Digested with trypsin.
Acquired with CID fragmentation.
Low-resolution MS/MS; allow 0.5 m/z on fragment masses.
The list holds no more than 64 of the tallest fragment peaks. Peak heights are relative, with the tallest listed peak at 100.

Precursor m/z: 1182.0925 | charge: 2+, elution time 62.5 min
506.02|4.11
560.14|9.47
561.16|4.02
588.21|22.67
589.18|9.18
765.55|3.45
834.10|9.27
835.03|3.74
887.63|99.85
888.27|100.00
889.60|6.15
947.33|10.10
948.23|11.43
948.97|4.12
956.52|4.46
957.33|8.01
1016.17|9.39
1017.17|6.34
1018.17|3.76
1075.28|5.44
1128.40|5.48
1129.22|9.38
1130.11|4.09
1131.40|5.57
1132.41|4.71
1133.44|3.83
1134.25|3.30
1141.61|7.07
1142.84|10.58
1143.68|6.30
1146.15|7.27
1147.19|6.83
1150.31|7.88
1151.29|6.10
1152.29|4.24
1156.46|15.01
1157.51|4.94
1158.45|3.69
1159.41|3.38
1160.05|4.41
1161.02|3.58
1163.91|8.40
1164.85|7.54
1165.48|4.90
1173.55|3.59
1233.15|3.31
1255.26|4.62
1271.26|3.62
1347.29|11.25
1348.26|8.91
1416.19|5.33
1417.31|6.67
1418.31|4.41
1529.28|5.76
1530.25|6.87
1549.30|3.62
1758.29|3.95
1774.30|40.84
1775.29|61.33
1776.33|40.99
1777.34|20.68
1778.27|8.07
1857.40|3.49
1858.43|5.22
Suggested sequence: [Gln->pyro-Glu]-QLLLHPESDNSAQLSQIETEK
Est. probability: 99%
Matched intensity: 35%
Precursor neutral mass: 2362.170 Da
Order not shown by the fragments: Q1-L4, P6-D9, N10-A12, S15-I17, E18-K21
Fragment assignments: [(506.02, "y(4)"), (560.14, "a(5)"), (588.21, "b(5)"), (589.18, "b(5) isotope"), (834.10, "y(7)"), (835.03, "y(7) isotope"), (888.27, "y(16)^2+"), (947.33, "y(8)"), (957.33, "y(17)^2+"), (1016.17, "b(9)"), (1017.17, "b(9) isotope"), (1075.28, "y(9)"), (1128.40, "y(10)-H2O"), (1129.22, "y(10)-NH3"), (1271.26, "b(12)-NH3"), (1347.29, "y(12)"), (1348.26, "y(12) isotope"), (1416.19, "b(13)"), (1529.28, "b(14)"), (1530.25, "b(14) isotope")]